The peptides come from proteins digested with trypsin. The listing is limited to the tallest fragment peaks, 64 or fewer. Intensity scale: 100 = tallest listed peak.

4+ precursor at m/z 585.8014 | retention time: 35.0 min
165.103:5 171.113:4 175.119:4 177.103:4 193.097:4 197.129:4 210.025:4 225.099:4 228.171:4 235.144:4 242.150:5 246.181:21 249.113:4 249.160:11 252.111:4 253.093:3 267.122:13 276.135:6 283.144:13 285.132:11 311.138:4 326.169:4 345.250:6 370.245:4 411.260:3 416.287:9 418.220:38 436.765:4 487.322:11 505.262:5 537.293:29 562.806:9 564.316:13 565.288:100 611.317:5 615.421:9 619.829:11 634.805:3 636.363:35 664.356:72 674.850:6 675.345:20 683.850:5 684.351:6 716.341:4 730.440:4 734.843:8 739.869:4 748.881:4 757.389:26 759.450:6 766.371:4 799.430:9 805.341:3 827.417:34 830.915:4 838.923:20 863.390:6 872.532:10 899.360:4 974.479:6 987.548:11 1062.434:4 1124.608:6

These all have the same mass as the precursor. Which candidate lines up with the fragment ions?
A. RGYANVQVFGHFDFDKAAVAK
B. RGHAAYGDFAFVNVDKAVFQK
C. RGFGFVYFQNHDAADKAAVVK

Answer C: RGFGFVYFQNHDAADKAAVVK.

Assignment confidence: 99%
Peak annotations:
171.113 internal AV
225.099 internal HD-CO
228.171 y2-H2O
242.150 internal AAV
246.181 y2
252.111 internal NH
253.093 internal HD
276.135 internal FQ
283.144 b5²⁺
311.138 internal YF
345.250 y3
370.245 internal KAAV
416.287 y4
418.220 b4
436.765 y9²⁺
487.322 y5
505.262 y14³⁺
537.293 a5
562.806 y11²⁺
565.288 b5
611.317 y12-NH3²⁺
615.421 y6
619.829 y12²⁺
636.363 a6
664.356 b6
674.850 y13-H2O²⁺
675.345 y13-NH3²⁺
683.850 y13²⁺
684.351 y13²⁺ iso1
730.440 y7
734.843 b12²⁺
748.881 y14-NH3²⁺
757.389 y14²⁺
799.430 a7
827.417 b7
838.923 y15²⁺
863.390 b15²⁺
872.532 y9
974.479 b8
987.548 y10
1124.608 y11